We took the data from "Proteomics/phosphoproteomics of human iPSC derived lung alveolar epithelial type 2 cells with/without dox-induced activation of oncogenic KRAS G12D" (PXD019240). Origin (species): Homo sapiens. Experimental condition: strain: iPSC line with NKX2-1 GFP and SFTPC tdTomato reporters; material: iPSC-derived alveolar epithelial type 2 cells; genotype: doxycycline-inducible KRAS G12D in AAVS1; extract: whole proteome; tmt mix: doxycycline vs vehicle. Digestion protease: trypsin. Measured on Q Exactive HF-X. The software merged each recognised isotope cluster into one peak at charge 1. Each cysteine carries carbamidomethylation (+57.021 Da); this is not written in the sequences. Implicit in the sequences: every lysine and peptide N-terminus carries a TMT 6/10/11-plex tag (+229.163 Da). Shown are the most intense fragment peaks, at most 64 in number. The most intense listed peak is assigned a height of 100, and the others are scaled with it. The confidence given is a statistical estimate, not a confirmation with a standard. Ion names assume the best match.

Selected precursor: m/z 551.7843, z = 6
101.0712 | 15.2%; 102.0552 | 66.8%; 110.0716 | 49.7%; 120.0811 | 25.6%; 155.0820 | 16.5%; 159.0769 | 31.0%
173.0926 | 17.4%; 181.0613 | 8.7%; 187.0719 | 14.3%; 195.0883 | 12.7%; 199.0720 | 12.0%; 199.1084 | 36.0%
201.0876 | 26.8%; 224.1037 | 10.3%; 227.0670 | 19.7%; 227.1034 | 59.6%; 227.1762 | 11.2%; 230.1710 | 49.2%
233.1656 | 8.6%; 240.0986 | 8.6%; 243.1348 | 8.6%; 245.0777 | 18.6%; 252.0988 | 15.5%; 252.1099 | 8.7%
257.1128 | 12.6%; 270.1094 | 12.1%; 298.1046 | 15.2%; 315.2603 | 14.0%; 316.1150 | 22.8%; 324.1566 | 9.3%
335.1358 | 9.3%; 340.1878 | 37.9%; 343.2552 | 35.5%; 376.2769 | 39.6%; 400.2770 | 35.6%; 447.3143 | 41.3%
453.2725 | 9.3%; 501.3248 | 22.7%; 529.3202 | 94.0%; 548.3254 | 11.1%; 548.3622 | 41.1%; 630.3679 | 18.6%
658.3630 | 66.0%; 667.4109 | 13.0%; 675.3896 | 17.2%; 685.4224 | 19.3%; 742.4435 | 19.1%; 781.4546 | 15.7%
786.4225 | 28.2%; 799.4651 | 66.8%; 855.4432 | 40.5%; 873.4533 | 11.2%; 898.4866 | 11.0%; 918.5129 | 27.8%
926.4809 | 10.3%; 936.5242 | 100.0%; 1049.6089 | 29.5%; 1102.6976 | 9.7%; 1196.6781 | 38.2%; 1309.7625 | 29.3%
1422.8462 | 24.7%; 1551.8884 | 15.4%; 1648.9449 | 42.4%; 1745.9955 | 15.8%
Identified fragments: 376.2769 y1+; 447.3143 y2+; 548.3622 y3+; 685.4224 y4+; 742.4435 y5+; 799.4651 y6+; 936.5242 y7+; 1049.6089 y8+; 1196.6781 y9+; 1309.7625 y10+; 1422.8462 y11+; 1551.8884 y12+; 1648.9449 y13+; 1745.9955 y14+; 343.2552 b1+; 400.2770 b2+; 529.3202 b3+; 658.3630 b4+; 786.4225 b5+; 873.4533 b6+; 667.4109 y4-H2O+; 781.4546 y6-H2O+; 918.5129 y7-H2O+; 855.4432 b6-H2O+; 926.4809 b7-H2O+; 315.2603 a1+; 501.3248 a3+; 630.3679 a4+; 155.0820 internal GP; 159.0769 internal SA; 173.0926 internal TA; 187.0719 internal GE; 195.0883 internal HG; 199.1084 internal PE-CO; 201.0876 internal AE; 227.0670 internal ED-H2O; 227.1034 internal PE; 227.1762 internal LL; 243.1348 internal EL; 245.0777 internal ED; 252.1099 internal HGG; 270.1094 internal DGP; 298.1046 internal GEE-H2O; 316.1150 internal GEE; 324.1566 internal PPE; 340.1878 internal PEL; 453.2725 internal PELL; 101.0712 imm(Q); 102.0552 imm(E); 110.0716 imm(H); 120.0811 imm(F); 230.1710 intact tag
Peptide call: IGEEQSAEDAEDGPPELLFIHGGHTAK
Confidence: very strong, 99%
Lower-ranked matches: none in contention
Elemental formula: C139[13C]8H227N35[15N]2O49; Error: +0.1 ppm; Intensity explained: 92%; Source protein: Histone-binding protein RBBP7 (RBBP7, Q16576); Position in protein: 349-375; Taxon: Homo sapiens; Measured neutral mass: 3304.662 Da